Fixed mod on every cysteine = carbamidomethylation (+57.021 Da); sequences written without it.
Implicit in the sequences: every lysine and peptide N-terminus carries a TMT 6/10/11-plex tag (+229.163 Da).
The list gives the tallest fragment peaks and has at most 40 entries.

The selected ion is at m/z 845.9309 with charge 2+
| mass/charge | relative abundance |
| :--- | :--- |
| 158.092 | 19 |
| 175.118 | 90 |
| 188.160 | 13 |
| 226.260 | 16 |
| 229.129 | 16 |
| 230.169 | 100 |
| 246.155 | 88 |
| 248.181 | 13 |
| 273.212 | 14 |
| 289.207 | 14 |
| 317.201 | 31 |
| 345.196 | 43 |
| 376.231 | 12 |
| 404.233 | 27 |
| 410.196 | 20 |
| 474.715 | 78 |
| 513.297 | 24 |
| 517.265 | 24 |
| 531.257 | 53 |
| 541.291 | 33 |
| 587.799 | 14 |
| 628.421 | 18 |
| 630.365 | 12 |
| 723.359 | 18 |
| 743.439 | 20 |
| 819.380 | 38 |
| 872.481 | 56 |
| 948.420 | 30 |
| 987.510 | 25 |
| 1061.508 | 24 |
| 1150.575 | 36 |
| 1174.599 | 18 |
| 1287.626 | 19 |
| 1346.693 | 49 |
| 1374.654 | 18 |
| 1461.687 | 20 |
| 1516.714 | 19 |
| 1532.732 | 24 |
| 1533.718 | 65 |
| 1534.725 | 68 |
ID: SSHYDELLAAEAR
ID confidence: high
PTMs: only the fixed ones
Theoretical neutral mass: 1689.8525 Da
Mass error: -3.1 ppm
Share of listed intensity explained: 67%
Bond coverage: 10 of 12
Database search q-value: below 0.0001
Protein match: Staphylococcal nuclease domain-containing protein 1 (SND1, Q7KZF4)
Protein positions: 473-485
Protein's organism: Homo sapiens
Identified fragments: 158.092 y1-NH3, 175.118 y1, 229.129 y2-NH3, 230.169 cleaved tag, 246.155 y2, 289.207 a1, 317.201 b1, 404.233 b2, 474.715 b6^2, 513.297 a3, 531.257 b7^2, 541.291 b3, 587.799 b8^2, 723.359 b11^2, 743.439 y7, 819.380 b5, 872.481 y8, 948.420 b6, 987.510 y9, 1061.508 b7, 1150.575 y10, 1174.599 b8, 1287.626 y11, 1374.654 y12

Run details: The sample under study is from Homo sapiens. Conditions of this sample: strain: SaOS-2; material: osteosarcoma cells; tmt mix: MST4 overexpression and empty vector control, three replicates each. Digestion protease: trypsin. The instrument was Orbitrap Fusion, and the fragmentation method was HCD.